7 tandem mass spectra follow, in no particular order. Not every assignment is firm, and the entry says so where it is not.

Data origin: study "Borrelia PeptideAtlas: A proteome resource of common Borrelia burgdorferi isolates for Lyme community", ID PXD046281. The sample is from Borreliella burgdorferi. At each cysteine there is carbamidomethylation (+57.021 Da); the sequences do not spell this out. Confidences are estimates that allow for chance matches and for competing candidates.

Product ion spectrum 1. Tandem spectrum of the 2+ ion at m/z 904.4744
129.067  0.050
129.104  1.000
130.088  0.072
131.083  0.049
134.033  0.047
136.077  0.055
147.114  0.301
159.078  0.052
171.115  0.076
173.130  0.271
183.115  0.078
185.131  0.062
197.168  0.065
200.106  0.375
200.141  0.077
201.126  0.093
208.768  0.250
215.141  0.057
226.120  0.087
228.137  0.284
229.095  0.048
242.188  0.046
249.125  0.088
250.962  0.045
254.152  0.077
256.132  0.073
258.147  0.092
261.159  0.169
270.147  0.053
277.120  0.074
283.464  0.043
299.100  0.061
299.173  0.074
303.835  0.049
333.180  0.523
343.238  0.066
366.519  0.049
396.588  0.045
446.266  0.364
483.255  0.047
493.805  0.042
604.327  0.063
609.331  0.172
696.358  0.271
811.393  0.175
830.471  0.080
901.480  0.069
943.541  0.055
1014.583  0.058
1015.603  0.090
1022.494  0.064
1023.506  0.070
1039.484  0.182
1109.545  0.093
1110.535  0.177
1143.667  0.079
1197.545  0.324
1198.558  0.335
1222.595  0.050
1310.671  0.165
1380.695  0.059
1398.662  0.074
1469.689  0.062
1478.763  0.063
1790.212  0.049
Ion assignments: none made
Rank 1: none found

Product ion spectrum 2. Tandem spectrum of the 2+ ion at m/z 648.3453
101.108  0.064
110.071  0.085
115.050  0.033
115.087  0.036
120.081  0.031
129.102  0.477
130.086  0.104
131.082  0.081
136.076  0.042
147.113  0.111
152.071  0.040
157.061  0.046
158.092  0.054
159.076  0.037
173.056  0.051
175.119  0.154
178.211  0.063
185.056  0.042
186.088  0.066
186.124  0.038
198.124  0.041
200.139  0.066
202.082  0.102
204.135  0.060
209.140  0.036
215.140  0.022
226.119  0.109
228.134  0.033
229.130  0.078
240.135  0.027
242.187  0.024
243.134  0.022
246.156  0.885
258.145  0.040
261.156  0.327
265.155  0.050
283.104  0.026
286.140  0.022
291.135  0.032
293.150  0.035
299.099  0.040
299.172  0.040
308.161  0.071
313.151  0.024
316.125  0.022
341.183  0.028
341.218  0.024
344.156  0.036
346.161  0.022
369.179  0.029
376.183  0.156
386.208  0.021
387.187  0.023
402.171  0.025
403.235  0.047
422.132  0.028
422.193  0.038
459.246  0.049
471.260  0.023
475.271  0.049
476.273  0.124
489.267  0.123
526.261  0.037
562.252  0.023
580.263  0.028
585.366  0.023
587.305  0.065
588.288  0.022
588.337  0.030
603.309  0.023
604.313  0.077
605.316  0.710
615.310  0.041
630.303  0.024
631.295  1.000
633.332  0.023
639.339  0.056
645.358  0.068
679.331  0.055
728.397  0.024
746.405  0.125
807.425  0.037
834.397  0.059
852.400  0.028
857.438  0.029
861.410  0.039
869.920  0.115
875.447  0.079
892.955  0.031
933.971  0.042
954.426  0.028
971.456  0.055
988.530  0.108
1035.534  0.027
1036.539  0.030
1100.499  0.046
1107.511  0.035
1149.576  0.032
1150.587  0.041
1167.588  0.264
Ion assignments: none made
Rank 1: unassigned

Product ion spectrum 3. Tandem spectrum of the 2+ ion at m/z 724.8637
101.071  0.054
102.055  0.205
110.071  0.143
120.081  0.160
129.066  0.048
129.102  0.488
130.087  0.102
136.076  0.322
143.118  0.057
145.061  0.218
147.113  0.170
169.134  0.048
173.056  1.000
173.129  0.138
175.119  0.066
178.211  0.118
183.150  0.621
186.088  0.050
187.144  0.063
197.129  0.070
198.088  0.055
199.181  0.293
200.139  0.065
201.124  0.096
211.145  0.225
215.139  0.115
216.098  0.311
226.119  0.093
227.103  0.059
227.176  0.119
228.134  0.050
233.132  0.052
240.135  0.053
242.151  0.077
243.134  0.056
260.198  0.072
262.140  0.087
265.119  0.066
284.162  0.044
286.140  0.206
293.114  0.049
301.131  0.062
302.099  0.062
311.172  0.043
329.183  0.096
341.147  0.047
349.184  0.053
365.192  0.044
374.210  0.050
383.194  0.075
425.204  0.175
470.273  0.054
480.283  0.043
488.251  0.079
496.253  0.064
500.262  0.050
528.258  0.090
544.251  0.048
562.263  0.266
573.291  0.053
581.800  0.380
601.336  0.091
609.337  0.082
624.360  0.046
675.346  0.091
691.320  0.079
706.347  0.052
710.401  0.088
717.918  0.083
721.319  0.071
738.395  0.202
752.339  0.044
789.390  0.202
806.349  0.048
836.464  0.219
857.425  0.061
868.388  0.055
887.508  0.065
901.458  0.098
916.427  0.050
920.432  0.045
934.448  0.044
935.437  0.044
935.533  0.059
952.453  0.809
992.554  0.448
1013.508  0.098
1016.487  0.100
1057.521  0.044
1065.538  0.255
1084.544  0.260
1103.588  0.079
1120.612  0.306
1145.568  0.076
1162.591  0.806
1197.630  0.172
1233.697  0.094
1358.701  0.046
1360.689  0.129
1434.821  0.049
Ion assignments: [(102.055, "imm E"), (110.071, "imm H"), (129.102, "y1-H2O"), (130.087, "y1-NH3"), (136.076, "imm Y"), (147.113, "y1"), (262.140, "y2"), (365.192, "NLH internal"), (374.210, "PIY internal"), (425.204, "y3"), (488.251, "PIYN internal"), (528.258, "YNLH internal"), (544.251, "y4-H2O"), (562.263, "y4"), (573.291, "y9-NH3(2+)"), (581.800, "y9(2+)"), (601.336, "PIYNL internal"), (675.346, "y5"), (738.395, "PIYNLH internal"), (789.390, "y6"), (934.448, "y7-H2O"), (935.437, "y7-H2O M+1"), (952.453, "y7"), (1065.538, "y8"), (1145.568, "y9-NH3"), (1162.591, "y9")]
Rank 1: [Acetyl]-ELPIYNLHYDK as its M+2 isotope
ID confidence: probable
Bonds covered: 9 of 10

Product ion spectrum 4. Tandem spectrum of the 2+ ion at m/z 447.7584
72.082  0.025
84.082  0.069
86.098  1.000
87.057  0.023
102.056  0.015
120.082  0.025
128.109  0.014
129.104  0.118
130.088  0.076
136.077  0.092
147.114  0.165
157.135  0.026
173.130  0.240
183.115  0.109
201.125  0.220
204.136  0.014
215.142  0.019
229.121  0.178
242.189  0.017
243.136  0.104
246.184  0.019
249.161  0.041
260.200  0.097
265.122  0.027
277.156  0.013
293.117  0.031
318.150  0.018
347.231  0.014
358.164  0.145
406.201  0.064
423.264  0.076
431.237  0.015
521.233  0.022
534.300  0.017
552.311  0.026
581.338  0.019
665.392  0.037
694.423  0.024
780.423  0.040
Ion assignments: none made
Rank 1: unidentified

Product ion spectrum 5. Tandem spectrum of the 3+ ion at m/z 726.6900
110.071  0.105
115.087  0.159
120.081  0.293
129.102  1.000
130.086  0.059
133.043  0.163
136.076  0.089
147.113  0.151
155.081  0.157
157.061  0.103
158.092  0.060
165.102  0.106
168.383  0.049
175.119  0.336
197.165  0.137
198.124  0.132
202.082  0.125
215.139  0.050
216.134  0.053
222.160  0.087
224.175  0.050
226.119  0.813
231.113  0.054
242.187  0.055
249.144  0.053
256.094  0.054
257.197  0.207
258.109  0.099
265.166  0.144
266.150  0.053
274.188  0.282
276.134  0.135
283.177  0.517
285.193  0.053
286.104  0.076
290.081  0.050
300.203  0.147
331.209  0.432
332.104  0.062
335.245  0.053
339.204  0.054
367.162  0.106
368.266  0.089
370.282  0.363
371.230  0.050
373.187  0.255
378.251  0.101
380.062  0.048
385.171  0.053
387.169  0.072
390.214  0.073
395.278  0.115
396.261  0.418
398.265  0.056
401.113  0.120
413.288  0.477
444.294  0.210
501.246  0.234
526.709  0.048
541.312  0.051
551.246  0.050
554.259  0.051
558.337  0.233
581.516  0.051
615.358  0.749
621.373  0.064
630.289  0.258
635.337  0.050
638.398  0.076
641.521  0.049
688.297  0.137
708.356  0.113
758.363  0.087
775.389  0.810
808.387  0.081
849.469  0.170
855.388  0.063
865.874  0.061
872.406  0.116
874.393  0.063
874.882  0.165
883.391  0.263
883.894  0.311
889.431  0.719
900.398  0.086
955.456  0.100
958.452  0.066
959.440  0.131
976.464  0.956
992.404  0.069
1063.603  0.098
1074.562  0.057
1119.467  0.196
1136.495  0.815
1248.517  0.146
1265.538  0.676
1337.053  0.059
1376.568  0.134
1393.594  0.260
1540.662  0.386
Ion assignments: none made
Rank 1: unassigned

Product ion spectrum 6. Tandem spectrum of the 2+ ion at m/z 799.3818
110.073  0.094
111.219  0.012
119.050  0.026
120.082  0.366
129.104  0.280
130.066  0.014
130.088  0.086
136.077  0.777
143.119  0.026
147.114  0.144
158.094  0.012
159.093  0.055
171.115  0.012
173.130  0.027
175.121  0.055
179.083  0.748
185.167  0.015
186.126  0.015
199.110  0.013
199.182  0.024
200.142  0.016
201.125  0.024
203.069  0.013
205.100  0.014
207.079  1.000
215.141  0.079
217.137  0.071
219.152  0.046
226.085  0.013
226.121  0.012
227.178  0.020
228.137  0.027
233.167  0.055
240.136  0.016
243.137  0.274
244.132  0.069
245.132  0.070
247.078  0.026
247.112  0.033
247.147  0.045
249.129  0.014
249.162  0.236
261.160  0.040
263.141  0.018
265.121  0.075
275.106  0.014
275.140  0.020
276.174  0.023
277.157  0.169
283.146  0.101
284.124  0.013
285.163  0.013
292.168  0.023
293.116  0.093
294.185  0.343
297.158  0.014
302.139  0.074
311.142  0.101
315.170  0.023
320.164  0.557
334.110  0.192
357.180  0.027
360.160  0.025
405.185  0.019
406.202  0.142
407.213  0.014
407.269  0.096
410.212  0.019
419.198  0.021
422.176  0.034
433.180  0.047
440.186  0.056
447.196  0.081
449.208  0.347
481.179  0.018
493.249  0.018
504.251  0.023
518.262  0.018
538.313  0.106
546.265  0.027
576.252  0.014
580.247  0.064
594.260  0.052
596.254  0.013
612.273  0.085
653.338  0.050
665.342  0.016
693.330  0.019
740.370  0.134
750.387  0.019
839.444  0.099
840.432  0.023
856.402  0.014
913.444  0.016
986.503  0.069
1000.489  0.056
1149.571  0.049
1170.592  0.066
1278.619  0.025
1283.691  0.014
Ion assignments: [(120.082, "imm F"), (129.104, "y1-H2O"), (130.088, "y1-NH3"), (136.077, "imm Y"), (147.114, "y1"), (276.174, "y2-H2O"), (277.157, "y2-NH3"), (284.124, "VSD-H2O internal"), (294.185, "y2"), (302.139, "VSD internal"), (334.110, "SDM internal"), (360.160, "DMI internal"), (406.202, "LEY internal"), (407.269, "y3"), (410.212, "YFV internal"), (422.176, "EYF-H2O internal"), (433.180, "VSDM internal"), (440.186, "EYF internal"), (447.196, "SDMI internal"), (449.208, "FVSD internal"), (538.313, "y4"), (653.338, "y5"), (740.370, "y6"), (839.444, "y7"), (986.503, "y8"), (1149.571, "y9"), (1278.619, "y10")]
Rank 1: [Acetyl]-YLEYFVSDMIFK as its M+1 isotope
ID confidence: secure
Bonds covered: 10 of 11

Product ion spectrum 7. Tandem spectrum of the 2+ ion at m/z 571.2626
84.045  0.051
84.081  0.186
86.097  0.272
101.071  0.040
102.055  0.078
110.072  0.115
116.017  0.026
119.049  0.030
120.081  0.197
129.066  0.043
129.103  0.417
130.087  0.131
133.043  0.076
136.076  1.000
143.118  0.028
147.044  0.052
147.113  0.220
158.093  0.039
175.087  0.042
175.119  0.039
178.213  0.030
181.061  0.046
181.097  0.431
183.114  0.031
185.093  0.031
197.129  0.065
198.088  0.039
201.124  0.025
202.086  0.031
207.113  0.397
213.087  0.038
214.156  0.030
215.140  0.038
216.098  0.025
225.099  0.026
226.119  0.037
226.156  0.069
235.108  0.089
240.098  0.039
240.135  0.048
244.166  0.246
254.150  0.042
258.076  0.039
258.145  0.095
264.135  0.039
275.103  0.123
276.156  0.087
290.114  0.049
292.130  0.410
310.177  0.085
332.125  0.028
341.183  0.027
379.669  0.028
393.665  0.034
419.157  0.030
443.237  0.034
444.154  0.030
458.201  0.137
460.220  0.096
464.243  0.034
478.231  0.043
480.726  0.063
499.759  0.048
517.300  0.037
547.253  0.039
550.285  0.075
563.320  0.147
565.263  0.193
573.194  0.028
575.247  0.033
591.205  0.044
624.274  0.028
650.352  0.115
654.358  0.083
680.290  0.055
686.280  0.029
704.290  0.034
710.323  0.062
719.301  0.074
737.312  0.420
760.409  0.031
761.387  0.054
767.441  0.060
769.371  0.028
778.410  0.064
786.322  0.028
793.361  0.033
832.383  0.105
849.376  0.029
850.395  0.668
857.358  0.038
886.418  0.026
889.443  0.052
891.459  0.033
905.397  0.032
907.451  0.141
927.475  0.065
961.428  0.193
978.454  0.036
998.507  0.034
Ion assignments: none made
Rank 1: unidentified